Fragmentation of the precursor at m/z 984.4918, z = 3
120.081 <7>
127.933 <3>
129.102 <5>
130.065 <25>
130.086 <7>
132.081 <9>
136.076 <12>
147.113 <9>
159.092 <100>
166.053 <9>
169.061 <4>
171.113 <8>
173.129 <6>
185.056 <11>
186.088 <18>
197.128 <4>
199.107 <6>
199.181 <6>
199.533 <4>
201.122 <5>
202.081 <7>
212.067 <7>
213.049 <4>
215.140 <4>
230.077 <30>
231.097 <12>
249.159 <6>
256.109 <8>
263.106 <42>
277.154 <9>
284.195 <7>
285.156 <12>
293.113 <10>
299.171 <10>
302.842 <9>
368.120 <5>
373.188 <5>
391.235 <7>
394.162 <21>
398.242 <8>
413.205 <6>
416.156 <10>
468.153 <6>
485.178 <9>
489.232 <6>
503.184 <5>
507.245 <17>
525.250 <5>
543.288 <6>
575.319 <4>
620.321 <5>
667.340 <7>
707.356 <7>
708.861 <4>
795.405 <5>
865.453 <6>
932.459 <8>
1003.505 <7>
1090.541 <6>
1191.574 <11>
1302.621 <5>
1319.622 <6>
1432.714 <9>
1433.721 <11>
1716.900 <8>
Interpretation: DNWSLTEYLIGQVLQTSAHQFEMLK
Assignment confidence: 0.99
Error: +0.0 ppm
Explained intensity: 70%
Backbone bonds with an ion: 14 of 24
Protein match: Probable malate:quinone oxidoreductase (mqo, B4F088)
Residues: 355-379
Labelled peaks: 159.09 is Imm-W, 230.08 is b2, 394.16 is internal TEY, 186.09 is internal GQ, 507.25 is internal LTEY, 136.08 is Imm-Y, 285.16 is internal GQV, 231.10 is internal TE, 1433.72 is y12 13C, 1191.57 is y10, 299.17 is internal IGQ, 416.16 is b3, 293.11 is internal EY, 147.11 is y1, 277.15 is internal YL, 485.18 is b4-H2O, 1432.71 is y12, 1716.90 is y15, 171.11 is internal IG, 398.24 is internal IGQV, 932.46 is y7, 202.08 is a2, 120.08 is Imm-F, 391.24 is y3, 212.07 is b2-H2O, 284.20 is internal LIG, 667.34 is y5, 130.09 is y1-NH3, 1003.51 is y8, 249.16 is internal YL-CO, 173.13 is internal SL-CO, 1319.62 is y11, 1090.54 is y9, 201.12 is internal SL, 1302.62 is y11-NH3, 795.41 is y6, 503.18 is b4, 129.10 is y1-H2O, 215.14 is internal LT, 213.05 is b2-NH3, 197.13 is internal LT-H2O

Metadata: Species listed for the study: Candida albicans and Proteus mirabilis HI4320. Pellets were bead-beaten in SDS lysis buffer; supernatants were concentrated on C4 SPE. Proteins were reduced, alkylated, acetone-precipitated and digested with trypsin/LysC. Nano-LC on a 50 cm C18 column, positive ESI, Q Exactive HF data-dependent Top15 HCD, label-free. Experimental condition: strain: HI4320; medium: KBM cell culture medium; treatment: none (unconditioned medium); time: 5 h. Cleavage enzyme: trypsin. The mass spectrometer was Q Exactive HF.